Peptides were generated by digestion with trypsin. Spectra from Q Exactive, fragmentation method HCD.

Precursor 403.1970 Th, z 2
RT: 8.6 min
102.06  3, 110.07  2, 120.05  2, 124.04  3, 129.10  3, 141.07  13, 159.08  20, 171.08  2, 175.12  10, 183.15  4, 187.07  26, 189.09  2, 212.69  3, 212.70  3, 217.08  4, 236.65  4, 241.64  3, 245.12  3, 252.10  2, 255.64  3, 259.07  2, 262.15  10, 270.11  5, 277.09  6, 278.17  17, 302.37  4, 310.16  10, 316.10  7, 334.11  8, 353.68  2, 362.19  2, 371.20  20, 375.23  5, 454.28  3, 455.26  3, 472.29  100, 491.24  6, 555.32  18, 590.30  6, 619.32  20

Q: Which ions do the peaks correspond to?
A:
- y1, 175.12
- y2, 262.15
- y3, 375.23
- y4, 472.29
- y4++, 236.65
- y5, 619.32
- y5++, 310.16
- b2, 187.07
- b3, 334.11
- y2-NH3, 245.12
- y4-H2O, 454.28
- y4-NH3, 455.26
- y5-CH4SO, 555.32
- y5-CH4SO++, 278.17
- b3-CH4SO, 270.11
- b3-H2O, 316.10
- a2, 159.08
- precursor-CH4SO++, 371.20
- EM[+15.9949]-H2O internal, 259.07
- EM[+15.9949] internal, 277.09
- immonium E, 102.06

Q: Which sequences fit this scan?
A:
1) GEM[+15.9949]PISR 0.99

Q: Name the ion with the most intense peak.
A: m/z 472.29: y4, the last 4 residues (PISR), charge 1+.

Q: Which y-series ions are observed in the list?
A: y1, y2, y3, y4 and y5.